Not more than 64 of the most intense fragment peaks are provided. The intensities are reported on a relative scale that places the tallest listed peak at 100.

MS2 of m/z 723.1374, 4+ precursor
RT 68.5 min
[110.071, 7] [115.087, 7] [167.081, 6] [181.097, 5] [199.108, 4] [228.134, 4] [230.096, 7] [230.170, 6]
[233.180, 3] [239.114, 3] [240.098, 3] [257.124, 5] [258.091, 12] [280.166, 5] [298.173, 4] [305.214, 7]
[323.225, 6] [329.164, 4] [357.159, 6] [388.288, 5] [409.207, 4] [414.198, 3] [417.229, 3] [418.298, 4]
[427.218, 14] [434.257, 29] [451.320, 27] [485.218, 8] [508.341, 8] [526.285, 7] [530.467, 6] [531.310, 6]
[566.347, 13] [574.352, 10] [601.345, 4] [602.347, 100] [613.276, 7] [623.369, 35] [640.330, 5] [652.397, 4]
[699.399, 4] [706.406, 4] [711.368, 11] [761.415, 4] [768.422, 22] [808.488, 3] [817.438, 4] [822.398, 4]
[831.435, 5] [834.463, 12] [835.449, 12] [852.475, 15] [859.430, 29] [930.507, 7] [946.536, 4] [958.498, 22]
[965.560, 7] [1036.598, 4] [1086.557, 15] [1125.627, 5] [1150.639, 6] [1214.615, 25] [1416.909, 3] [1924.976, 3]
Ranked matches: {"[TMTpro]-EPAPC[Carbamidomethyl]VQQPTVEVNALQTGDK[TMTpro]": "very strong, 99%"}
Modifications: a TMTpro tag on the N-terminus, carbamidomethylation on C5 and a TMTpro tag on K21 | Molecular formula: C112[13C]14H207N29[15N]4O41S | Precursor error: +0.2 ppm | Explained intensity: 76% | Precursor neutral mass: 2888.520 Da | Residues whose order the peaks leave open: P9-V13, Q17-T18
Fragment matches:
[110.071, 7] [unassigned] [115.087, 7] [unassigned] [167.081, 6] [unassigned] [181.097, 5] [internal PT-18] [199.108, 4] [internal PT] [228.134, 4] [internal VQ] [230.096, 7] [internal PC[Carbamidomethyl]-28] [230.170, 6] [unassigned]
[233.180, 3] [unassigned] [239.114, 3] [unassigned] [240.098, 3] [unassigned] [257.124, 5] [internal QQ] [258.091, 12] [internal PC[Carbamidomethyl]] [280.166, 5] [unassigned] [298.173, 4] [unassigned] [305.214, 7] [intact tag]
[323.225, 6] [unassigned] [329.164, 4] [unassigned] [357.159, 6] [internal PC[Carbamidomethyl]V] [388.288, 5] [unassigned] [409.207, 4] [unassigned] [414.198, 3] [internal EVNA] [417.229, 3] [unassigned] [418.298, 4] [unassigned]
[427.218, 14] [internal PTVE] [434.257, 29] [b1] [451.320, 27] [y1] [485.218, 8] [internal PC[Carbamidomethyl]VQ] [508.341, 8] [unassigned] [526.285, 7] [internal PTVEV] [530.467, 6] [unassigned] [531.310, 6] [b2]
[566.347, 13] [y2] [574.352, 10] [a3] [601.345, 4] [unassigned] [602.347, 100] [b3] [613.276, 7] [internal PC[Carbamidomethyl]VQQ] [623.369, 35] [y3] [640.330, 5] [internal PTVEVN] [652.397, 4] [unassigned]
[699.399, 4] [b4] [706.406, 4] [y4-18] [711.368, 11] [unassigned] [761.415, 4] [unassigned] [768.422, 22] [unassigned] [808.488, 3] [unassigned] [817.438, 4] [unassigned] [822.398, 4] [unassigned]
[831.435, 5] [a5] [834.463, 12] [y5-18] [835.449, 12] [y5-17] [852.475, 15] [y5] [859.430, 29] [b5] [930.507, 7] [a6] [946.536, 4] [unassigned] [958.498, 22] [b6]
[965.560, 7] [y6] [1036.598, 4] [y7] [1086.557, 15] [b7] [1125.627, 5] [unassigned] [1150.639, 6] [y8] [1214.615, 25] [b8] [1416.909, 3] [unassigned] [1924.976, 3] [b15]

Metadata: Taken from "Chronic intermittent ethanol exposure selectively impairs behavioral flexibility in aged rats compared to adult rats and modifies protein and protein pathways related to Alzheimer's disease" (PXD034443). Organism of origin: Rattus norvegicus. Conditions of this sample: material: hippocampus; time: aged (70 weeks old at start); tmt mix: ethanol gavage and water gavage rats; fraction: 19. Proteins were proteolysed with trypsin. Acquired on Q Exactive HF.